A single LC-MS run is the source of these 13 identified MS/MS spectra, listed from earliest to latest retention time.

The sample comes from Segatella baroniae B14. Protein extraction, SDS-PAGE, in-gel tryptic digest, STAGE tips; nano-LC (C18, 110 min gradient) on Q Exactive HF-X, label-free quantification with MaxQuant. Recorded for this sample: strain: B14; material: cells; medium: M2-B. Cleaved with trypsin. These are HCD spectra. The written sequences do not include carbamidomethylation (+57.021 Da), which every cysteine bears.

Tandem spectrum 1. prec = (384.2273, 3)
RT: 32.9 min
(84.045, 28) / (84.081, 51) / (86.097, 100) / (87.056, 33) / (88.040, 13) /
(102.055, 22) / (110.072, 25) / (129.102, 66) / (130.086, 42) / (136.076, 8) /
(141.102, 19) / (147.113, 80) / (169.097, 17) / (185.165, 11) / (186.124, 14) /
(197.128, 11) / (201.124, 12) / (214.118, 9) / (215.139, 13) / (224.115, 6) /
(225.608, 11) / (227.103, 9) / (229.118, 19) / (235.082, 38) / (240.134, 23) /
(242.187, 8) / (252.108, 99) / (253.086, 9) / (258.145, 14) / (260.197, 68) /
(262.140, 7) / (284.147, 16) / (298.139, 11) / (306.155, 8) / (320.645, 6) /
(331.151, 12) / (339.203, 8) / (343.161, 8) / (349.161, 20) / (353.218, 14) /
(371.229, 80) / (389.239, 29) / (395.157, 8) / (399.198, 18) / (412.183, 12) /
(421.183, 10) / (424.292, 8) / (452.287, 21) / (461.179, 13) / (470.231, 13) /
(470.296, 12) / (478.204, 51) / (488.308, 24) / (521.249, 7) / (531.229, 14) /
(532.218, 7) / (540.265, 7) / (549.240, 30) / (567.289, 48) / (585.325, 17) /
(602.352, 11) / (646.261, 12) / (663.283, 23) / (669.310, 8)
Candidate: EKIVIPAHDK as its M+1 isotope (99%)
PTMs: none
Matched intensity: 48%
Organism: Segatella baroniae
Identified fragments: 147.113 (y(1)), 262.140 (y(2)), 399.198 (y(3)), 470.231 (y(4)), 567.289 (y(5)), 284.147 (y(5)(2+)), 258.145 (b(2)), 371.229 (b(3)), 470.296 (b(4)), 129.102 (y(1)-18), 130.086 (y(1)-17), 240.134 (b(2)-18), 353.218 (b(3)-18), 452.287 (b(4)-18), 102.055 (a(1)), 306.155 (int(PAH)), 421.183 (int(PAHD)), 84.045 (immonium E-18), 84.081 (immonium K-17), 86.097 (immonium L/I), 88.040 (immonium D), 110.072 (immonium H)

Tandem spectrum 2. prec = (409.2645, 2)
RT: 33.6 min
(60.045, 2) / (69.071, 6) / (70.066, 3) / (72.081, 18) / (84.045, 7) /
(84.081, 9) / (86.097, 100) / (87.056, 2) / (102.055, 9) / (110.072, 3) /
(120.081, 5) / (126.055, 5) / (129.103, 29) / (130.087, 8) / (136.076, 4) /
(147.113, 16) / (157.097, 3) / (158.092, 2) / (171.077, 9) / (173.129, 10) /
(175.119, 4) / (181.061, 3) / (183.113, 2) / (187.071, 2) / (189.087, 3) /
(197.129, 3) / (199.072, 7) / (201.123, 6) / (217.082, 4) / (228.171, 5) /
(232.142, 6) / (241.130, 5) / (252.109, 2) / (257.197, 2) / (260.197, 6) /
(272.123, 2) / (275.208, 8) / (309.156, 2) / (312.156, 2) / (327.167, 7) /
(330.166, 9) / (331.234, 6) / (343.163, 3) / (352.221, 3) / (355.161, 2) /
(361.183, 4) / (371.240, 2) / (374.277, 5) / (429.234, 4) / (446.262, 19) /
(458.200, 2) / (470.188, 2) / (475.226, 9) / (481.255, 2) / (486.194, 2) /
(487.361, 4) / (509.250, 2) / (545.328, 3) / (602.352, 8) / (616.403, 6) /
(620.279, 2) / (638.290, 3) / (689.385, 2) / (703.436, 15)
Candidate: TVEVKLK as its M+1 isotope (95%)
PTMs: none
Matched intensity: 56%
Organism: Segatella baroniae
Identified fragments: 147.113 (y(1)), 260.197 (y(2)), 487.361 (y(4)), 616.403 (y(5)), 201.123 (b(2)), 330.166 (b(3)), 429.234 (b(4)), 129.103 (y(1)-18), 130.087 (y(1)-17), 183.113 (b(2)-18), 312.156 (b(3)-18), 173.129 (a(2)), 228.171 (int(VK)), 72.081 (immonium V), 84.045 (immonium E-18), 84.081 (immonium K-17), 86.097 (immonium L/I), 102.055 (immonium E)

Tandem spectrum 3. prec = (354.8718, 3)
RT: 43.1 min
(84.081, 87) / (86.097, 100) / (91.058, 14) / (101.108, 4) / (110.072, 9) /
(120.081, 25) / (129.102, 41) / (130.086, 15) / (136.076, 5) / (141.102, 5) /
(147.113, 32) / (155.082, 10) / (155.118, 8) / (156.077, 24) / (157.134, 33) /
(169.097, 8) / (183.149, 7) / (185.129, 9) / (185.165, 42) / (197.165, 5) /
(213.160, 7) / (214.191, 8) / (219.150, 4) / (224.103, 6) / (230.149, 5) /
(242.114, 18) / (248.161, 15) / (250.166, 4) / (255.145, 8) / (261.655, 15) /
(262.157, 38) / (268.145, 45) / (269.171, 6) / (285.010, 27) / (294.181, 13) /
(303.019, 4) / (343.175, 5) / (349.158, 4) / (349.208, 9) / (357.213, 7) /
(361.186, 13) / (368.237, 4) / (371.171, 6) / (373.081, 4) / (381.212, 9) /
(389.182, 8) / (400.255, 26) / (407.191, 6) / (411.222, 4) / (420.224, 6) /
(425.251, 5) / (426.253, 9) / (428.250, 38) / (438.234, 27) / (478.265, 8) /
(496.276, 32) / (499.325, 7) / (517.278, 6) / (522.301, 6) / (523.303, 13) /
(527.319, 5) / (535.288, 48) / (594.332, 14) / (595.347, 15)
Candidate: KIDAVPGSFK as its M+1 isotope (99%)
PTMs: none
Matched intensity: 56%
Organism: Segatella baroniae
Identified fragments: 147.113 (y(1)), 294.181 (y(2)), 381.212 (y(3)), 438.234 (y(4)), 535.288 (y(5)), 268.145 (y(5)(2+)), 357.213 (b(3)), 428.250 (b(4)), 527.319 (b(5)), 129.102 (y(1)-18), 130.086 (y(1)-17), 420.224 (y(4)-18), 517.278 (y(5)-18), 411.222 (b(4)-17), 101.108 (a(1)), 214.191 (a(2)), 400.255 (a(4)), 499.325 (a(5)), 224.103 (int(PGS-18)), 242.114 (int(PGS)), 389.182 (int(PGSF)), 84.081 (immonium K-17), 86.097 (immonium L/I), 120.081 (immonium F)

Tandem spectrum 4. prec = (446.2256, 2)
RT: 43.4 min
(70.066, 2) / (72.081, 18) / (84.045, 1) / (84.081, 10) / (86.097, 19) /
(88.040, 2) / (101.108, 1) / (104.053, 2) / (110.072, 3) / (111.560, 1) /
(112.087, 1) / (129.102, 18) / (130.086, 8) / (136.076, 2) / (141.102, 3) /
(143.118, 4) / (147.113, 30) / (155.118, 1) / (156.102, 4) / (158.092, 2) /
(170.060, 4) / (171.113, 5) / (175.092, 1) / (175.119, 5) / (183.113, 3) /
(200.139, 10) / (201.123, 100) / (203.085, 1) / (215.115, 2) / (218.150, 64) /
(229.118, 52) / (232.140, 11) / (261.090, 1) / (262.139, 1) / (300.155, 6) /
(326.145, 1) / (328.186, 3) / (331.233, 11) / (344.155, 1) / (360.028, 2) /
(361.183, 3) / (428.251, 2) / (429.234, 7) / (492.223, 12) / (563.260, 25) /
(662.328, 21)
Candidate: DIVAMEGR as its M+1 isotope (99%)
PTMs: none
Matched intensity: 60%
Organism: Segatella baroniae
Identified fragments: 175.119 (y(1)), 232.140 (y(2)), 361.183 (y(3)), 492.223 (y(4)), 563.260 (y(5)), 662.328 (y(6)), 229.118 (b(2)), 328.186 (b(3)), 158.092 (y(1)-17), 215.115 (y(2)-17), 344.155 (y(3)-17), 88.040 (a(1)), 201.123 (a(2)), 143.118 (int(VA-28)), 171.113 (int(VA)), 175.092 (int(AM-28)), 203.085 (int(AM)), 261.090 (int(ME)), 72.081 (immonium V), 84.045 (immonium E-18), 86.097 (immonium L/I), 104.053 (immonium M), 112.087 (immonium R-17)

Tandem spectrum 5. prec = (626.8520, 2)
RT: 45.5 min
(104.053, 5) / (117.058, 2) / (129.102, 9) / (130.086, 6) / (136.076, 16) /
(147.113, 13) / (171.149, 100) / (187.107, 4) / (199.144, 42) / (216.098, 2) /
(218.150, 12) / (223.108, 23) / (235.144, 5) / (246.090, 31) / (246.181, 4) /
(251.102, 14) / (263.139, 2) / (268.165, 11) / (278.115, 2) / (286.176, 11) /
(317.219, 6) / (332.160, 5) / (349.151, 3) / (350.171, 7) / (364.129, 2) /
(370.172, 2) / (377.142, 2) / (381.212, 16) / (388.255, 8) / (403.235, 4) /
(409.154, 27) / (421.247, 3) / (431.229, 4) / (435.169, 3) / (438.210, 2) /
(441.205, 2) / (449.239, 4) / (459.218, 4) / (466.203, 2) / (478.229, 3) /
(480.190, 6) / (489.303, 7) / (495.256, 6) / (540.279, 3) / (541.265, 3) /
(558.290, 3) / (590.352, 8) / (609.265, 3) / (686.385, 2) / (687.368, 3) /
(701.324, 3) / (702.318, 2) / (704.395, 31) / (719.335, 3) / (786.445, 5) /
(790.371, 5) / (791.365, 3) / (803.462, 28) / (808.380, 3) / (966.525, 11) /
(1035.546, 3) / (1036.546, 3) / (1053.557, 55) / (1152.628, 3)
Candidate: VVSYVNTTAAVK as its M+1 isotope (99%)
PTMs: none
Matched intensity: 73%
Organism: Segatella baroniae
Identified fragments: 147.113 (y(1)), 246.181 (y(2)), 317.219 (y(3)), 388.255 (y(4)), 489.303 (y(5)), 590.352 (y(6)), 704.395 (y(7)), 803.462 (y(8)), 966.525 (y(9)), 1053.557 (y(10)), 1152.628 (y(11)), 199.144 (b(2)), 286.176 (b(3)), 449.239 (b(4)), 129.102 (y(1)-18), 130.086 (y(1)-17), 686.385 (y(7)-18), 687.368 (y(7)-17), 1035.546 (y(10)-18), 268.165 (b(3)-18), 431.229 (b(4)-18), 171.149 (a(2)), 421.247 (a(4)), 187.107 (int(VS)), 216.098 (int(NT)), 223.108 (int(SY-28)), 235.144 (int(YV-28)), 251.102 (int(SY)), 263.139 (int(YV)), 332.160 (int(VSY-18)), 350.171 (int(VSY)), 478.229 (int(YVNT)), 136.076 (immonium Y), 1036.546 (y(10)-18 13C)

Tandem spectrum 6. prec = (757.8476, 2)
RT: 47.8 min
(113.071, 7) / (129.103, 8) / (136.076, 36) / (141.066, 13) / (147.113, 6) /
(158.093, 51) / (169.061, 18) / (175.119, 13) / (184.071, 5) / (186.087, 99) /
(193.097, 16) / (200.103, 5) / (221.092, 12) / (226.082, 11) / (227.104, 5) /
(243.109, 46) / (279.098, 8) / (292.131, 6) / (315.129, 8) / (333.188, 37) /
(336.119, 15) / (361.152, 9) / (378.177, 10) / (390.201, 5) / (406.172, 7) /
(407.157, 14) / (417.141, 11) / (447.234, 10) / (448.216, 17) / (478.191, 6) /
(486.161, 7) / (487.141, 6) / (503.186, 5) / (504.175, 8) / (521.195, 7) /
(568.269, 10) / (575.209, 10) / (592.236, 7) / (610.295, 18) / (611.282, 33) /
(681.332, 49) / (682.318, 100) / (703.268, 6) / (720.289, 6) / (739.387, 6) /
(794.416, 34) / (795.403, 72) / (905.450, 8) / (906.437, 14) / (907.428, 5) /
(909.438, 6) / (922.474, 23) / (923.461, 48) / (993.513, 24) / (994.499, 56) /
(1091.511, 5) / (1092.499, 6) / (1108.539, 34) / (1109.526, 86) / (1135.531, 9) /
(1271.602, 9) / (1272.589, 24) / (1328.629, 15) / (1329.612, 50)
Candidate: NAGYDAQIAYN(deam)SAR (98%)
PTMs: deamidation on N11
Matched intensity: 75%
Organism: Segatella baroniae
Identified fragments: 175.119 (y(1)), 333.188 (y(3)), 448.216 (y(4)), 611.282 (y(5)), 682.318 (y(6)), 795.403 (y(7)), 923.461 (y(8)), 994.499 (y(9)), 1109.526 (y(10)), 1272.589 (y(11)), 1329.612 (y(12)), 186.087 (b(2)), 243.109 (b(3)), 406.172 (b(4)), 521.195 (b(5)), 592.236 (b(6)), 720.289 (b(7)), 905.450 (y(8)-18), 906.437 (y(8)-17), 1091.511 (y(10)-18), 1092.499 (y(10)-17), 169.061 (b(2)-17), 226.082 (b(3)-17), 503.186 (b(5)-18), 504.175 (b(5)-17), 575.209 (b(6)-17), 703.268 (b(7)-17), 158.093 (a(2)), 378.177 (a(4)), 193.097 (int(GY-28)), 200.103 (int(AQ)), 221.092 (int(GY)), 279.098 (int(YD)), 292.131 (int(AGY)), 315.129 (int(DAQ)), 336.119 (int(GYD)), 407.157 (int(AGYD)), 478.191 (int(YDAQ)), 136.076 (immonium Y)

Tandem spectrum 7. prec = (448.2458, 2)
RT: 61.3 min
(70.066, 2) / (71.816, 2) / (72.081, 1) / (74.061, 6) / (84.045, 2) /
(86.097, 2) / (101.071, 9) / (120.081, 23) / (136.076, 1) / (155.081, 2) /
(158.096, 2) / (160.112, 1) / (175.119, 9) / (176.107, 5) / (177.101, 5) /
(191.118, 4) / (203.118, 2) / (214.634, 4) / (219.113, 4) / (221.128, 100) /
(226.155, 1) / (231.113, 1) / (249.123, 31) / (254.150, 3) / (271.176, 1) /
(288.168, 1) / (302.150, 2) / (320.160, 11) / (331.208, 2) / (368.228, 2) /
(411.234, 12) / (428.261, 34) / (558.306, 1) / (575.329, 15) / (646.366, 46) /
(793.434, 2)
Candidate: TFAFPGVR as its M+1 isotope (99%)
PTMs: none
Matched intensity: 90%
Organism: Segatella baroniae
Identified fragments: 175.119 (y(1)), 331.208 (y(3)), 428.261 (y(4)), 214.634 (y(4)(2+)), 575.329 (y(5)), 288.168 (y(5)(2+)), 646.366 (y(6)), 793.434 (y(7)), 249.123 (b(2)), 320.160 (b(3)), 411.234 (y(4)-17), 558.306 (y(5)-17), 231.113 (b(2)-18), 302.150 (b(3)-18), 74.061 (a(1)), 221.128 (a(2)), 155.081 (int(PG)), 191.118 (int(FA-28)), 219.113 (int(FA)), 254.150 (int(PGV)), 70.066 (immonium P), 72.081 (immonium V), 120.081 (immonium F)

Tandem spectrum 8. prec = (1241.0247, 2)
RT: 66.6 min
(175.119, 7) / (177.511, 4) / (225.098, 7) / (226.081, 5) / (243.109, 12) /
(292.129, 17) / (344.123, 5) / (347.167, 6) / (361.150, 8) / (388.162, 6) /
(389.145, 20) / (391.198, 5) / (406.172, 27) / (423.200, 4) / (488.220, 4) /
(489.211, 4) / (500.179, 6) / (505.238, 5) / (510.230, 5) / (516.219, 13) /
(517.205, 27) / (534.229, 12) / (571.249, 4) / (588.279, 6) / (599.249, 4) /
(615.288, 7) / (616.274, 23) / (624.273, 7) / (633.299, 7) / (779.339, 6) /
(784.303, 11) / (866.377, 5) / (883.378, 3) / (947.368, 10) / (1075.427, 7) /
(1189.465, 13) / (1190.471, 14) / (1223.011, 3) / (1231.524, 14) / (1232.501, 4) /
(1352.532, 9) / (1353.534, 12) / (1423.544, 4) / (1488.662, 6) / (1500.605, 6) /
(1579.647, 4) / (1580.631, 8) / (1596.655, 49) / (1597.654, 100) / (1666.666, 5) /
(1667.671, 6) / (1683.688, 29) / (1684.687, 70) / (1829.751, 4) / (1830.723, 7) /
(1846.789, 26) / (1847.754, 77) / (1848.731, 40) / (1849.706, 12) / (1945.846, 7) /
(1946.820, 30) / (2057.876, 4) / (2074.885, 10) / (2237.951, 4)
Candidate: QNYQVYSPFYN(deam)QYCNYGDR as its M+1 isotope (85%)
PTMs: deamidation on N11
Matched intensity: 71%
Organism: Segatella baroniae
Identified fragments: 175.119 (y(1)), 347.167 (y(3)), 510.230 (y(4)), 624.273 (y(5)), 784.303 (y(6)), 947.368 (y(7)), 1075.427 (y(8)), 1190.471 (y(9)), 1353.534 (y(10)), 1500.605 (y(11)), 1597.654 (y(12)), 1684.687 (y(13)), 1847.754 (y(14)), 1946.820 (y(15)), 2074.885 (y(16)), 2237.951 (y(17)), 243.109 (b(2)), 406.172 (b(3)), 534.229 (b(4)), 633.299 (b(5)), 883.378 (b(7)), 1579.647 (y(12)-18), 1580.631 (y(12)-17), 1666.666 (y(13)-18), 1667.671 (y(13)-17), 1829.751 (y(14)-18), 1830.723 (y(14)-17), 225.098 (b(2)-18), 226.081 (b(2)-17), 388.162 (b(3)-18), 389.145 (b(3)-17), 516.219 (b(4)-18), 517.205 (b(4)-17), 615.288 (b(5)-18), 616.274 (b(5)-17), 779.339 (b(6)-17), 866.377 (b(7)-17), 1231.524 (prec-18(2+)), 292.129 (int(YQ)), 391.198 (int(YQV)), 505.238 (int(NYQV))

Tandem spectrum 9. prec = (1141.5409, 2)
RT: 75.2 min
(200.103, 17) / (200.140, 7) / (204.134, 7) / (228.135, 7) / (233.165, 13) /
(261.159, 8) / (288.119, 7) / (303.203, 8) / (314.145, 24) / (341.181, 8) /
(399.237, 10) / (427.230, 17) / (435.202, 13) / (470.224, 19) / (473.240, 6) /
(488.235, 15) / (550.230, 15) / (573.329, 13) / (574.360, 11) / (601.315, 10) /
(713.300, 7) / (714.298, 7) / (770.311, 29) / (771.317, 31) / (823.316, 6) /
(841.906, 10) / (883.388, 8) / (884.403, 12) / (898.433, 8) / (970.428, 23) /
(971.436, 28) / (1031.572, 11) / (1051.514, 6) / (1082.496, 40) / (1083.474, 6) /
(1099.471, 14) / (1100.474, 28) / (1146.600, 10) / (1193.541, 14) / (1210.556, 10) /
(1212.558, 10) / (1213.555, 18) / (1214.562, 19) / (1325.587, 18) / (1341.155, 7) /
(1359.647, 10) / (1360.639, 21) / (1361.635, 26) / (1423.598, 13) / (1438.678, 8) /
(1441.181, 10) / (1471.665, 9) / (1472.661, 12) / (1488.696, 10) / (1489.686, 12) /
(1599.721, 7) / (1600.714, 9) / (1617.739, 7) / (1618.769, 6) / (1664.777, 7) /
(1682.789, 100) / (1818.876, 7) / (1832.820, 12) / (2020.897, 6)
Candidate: FLSTGGTQQFIESLGYDCQK as its M+3 isotope (98%)
PTMs: only the fixed ones
Matched intensity: 30%
Organism: Segatella baroniae
Identified fragments: 435.202 (y(3)), 550.230 (y(4)), 713.300 (y(5)), 770.311 (y(6)), 883.388 (y(7)), 970.428 (y(8)), 1099.471 (y(9)), 1212.558 (y(10)), 261.159 (b(2)), 233.165 (a(2)), 714.298 (y(5) 13C), 771.317 (y(6) 13C), 971.436 (y(8) 13C), 1100.474 (y(9) 13C), 1213.555 (y(10) 13C), 1214.562 (y(10) 13C2)

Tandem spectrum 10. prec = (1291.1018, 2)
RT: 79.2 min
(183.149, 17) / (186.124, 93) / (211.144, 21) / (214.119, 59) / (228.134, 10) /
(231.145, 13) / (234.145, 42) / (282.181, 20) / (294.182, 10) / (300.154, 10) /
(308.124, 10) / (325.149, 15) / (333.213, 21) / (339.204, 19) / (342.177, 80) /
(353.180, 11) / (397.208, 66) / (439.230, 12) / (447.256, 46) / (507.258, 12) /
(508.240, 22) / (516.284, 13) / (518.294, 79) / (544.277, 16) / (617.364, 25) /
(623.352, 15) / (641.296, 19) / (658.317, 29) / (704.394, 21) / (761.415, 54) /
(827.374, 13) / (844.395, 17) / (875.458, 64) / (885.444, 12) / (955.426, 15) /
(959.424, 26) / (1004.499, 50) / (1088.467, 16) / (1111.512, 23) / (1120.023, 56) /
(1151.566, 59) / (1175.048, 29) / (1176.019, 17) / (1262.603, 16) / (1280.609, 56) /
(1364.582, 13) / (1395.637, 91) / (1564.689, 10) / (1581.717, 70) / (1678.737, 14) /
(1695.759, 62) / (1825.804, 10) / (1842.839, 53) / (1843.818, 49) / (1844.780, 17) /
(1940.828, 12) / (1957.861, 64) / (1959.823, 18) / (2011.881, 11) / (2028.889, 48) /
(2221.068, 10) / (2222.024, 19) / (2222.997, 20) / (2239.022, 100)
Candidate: NVQPLADFNWDEFENGSVANVSK as its M+1 isotope (99%)
PTMs: none
Matched intensity: 82%
Organism: Segatella baroniae
Identified fragments: 234.145 (y(2)), 333.213 (y(3)), 447.256 (y(4)), 518.294 (y(5)), 617.364 (y(6)), 704.394 (y(7)), 761.415 (y(8)), 875.458 (y(9)), 1004.499 (y(10)), 1151.566 (y(11)), 1280.609 (y(12)), 1395.637 (y(13)), 1581.717 (y(14)), 1695.759 (y(15)), 1842.839 (y(16)), 1957.861 (y(17)), 2028.889 (y(18)), 2239.022 (y(20)), 1120.023 (y(20)(2+)), 214.119 (b(2)), 342.177 (b(3)), 439.230 (b(4)), 623.352 (b(6)), 885.444 (b(8)), 1262.603 (y(12)-18), 1564.689 (y(14)-17), 1678.737 (y(15)-17), 1825.804 (y(16)-17), 1940.828 (y(17)-17), 2011.881 (y(18)-17), 1111.512 (y(20)-17(2+)), 1175.048 (y(21)-18(2+)), 325.149 (b(3)-17), 186.124 (a(2)), 183.149 (int(PL-28)), 211.144 (int(PL)), 228.134 (int(VQ)), 282.181 (int(PLA)), 300.154 (int(LAD)), 339.204 (int(QPL)), 397.208 (int(PLAD)), 544.277 (int(PLADF)), 658.317 (int(PLADFN))

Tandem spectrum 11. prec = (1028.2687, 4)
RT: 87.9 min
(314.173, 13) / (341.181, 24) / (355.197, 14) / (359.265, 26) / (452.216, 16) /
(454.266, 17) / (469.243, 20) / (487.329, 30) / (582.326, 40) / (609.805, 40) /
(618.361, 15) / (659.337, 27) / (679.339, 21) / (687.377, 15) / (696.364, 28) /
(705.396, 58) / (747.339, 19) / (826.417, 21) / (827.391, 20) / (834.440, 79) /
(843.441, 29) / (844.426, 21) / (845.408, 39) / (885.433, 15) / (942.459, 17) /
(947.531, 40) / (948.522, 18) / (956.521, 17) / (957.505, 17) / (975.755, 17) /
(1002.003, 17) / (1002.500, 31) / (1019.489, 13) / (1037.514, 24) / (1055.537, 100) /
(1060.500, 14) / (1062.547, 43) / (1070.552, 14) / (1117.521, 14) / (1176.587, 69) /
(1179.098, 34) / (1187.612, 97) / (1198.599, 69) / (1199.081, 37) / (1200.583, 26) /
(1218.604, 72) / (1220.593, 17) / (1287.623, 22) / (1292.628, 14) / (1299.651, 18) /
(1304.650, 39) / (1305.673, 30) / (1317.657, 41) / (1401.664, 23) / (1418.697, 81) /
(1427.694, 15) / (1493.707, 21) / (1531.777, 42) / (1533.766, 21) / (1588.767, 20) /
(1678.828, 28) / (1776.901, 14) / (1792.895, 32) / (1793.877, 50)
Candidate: GISTINGSDPLYVVDGM(ox)PVGTNINFLNQNDIESMQVLK as its M+1 isotope (85%)
PTMs: oxidation on M17
Matched intensity: 67%
Organism: Segatella baroniae
Identified fragments: 359.265 (y(3)), 487.329 (y(4)), 618.361 (y(5)), 705.396 (y(6)), 834.440 (y(7)), 947.531 (y(8)), 1062.547 (y(9)), 1176.587 (y(10)), 1304.650 (y(11)), 1418.697 (y(12)), 1678.828 (y(14)), 1792.895 (y(15)), 1187.612 (y(21)(2+)), 845.408 (b(9)), 942.459 (b(10)), 1055.537 (b(11)), 1218.604 (b(12)), 1317.657 (b(13)), 1531.777 (b(15)), 1588.767 (b(16)), 687.377 (y(6)-18), 1287.623 (y(11)-17), 1401.664 (y(12)-17), 1002.003 (y(17)-17(2+)), 1179.098 (y(21)-17(2+)), 341.181 (b(4)-18), 454.266 (b(5)-18), 827.391 (b(9)-18), 1037.514 (b(11)-18), 1200.583 (b(12)-18), 1299.651 (b(13)-18), 314.173 (int(VVD)), 355.197 (int(PVGT)), 469.243 (int(PVGTN)), 582.326 (int(PVGTNI)), 1002.500 (y(17)-17(2+) 13C)

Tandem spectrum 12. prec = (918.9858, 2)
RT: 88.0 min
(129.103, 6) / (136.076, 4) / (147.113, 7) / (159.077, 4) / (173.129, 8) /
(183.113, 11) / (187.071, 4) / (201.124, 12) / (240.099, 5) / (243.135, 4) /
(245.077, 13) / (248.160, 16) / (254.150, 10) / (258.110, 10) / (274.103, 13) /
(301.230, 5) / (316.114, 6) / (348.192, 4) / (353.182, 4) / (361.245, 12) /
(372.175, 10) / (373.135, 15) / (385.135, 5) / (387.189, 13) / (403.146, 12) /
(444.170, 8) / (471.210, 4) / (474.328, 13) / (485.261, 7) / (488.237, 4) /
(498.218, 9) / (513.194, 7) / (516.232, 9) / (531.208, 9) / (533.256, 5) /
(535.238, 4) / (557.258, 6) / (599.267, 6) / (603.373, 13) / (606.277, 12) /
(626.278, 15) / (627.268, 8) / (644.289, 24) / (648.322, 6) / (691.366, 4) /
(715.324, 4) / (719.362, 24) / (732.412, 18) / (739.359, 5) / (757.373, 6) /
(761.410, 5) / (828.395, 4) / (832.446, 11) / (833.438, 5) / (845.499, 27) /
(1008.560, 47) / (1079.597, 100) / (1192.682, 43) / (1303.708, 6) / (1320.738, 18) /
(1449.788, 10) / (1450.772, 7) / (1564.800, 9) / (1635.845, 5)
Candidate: LSADEQIAYLEELITK as its M+1 isotope (99%)
PTMs: none
Matched intensity: 82%
Organism: Segatella baroniae
Identified fragments: 147.113 (y(1)), 248.160 (y(2)), 361.245 (y(3)), 474.328 (y(4)), 603.373 (y(5)), 732.412 (y(6)), 845.499 (y(7)), 1008.560 (y(8)), 1079.597 (y(9)), 1192.682 (y(10)), 1320.738 (y(11)), 1449.788 (y(12)), 1564.800 (y(13)), 1635.845 (y(14)), 201.124 (b(2)), 387.189 (b(4)), 516.232 (b(5)), 644.289 (b(6)), 757.373 (b(7)), 129.103 (y(1)-18), 1303.708 (y(11)-17), 183.113 (b(2)-18), 254.150 (b(3)-18), 498.218 (b(5)-18), 626.278 (b(6)-18), 627.268 (b(6)-17), 739.359 (b(7)-18), 173.129 (a(2)), 488.237 (a(5)), 159.077 (int(SA)), 187.071 (int(AD)), 240.099 (int(EQ-18)), 243.135 (int(LE)), 245.077 (int(DE)), 258.110 (int(EQ)), 274.103 (int(SAD)), 316.114 (int(ADE)), 348.192 (int(IAY)), 372.175 (int(LEE)), 373.135 (int(DEQ)), 403.146 (int(SADE)), 444.170 (int(ADEQ)), 485.261 (int(LEEL)), 535.238 (int(YLEE)), 136.076 (immonium Y)

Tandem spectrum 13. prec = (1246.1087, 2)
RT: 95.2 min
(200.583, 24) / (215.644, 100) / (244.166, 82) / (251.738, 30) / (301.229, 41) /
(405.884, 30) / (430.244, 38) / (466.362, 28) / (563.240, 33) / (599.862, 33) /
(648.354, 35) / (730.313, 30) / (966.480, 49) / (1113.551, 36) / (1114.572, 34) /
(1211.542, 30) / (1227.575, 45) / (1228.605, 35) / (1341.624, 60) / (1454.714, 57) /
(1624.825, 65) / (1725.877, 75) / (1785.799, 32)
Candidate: TTYGDNLTGLLNNFNGFFAWPK as its M+1 isotope (90%)
PTMs: none
Matched intensity: 53%
Organism: Segatella baroniae
Identified fragments: 244.166 (y(2)), 430.244 (y(3)), 648.354 (y(5)), 966.480 (y(8)), 1113.551 (y(9)), 1227.575 (y(10)), 1341.624 (y(11)), 1454.714 (y(12)), 1624.825 (y(14)), 1725.877 (y(15))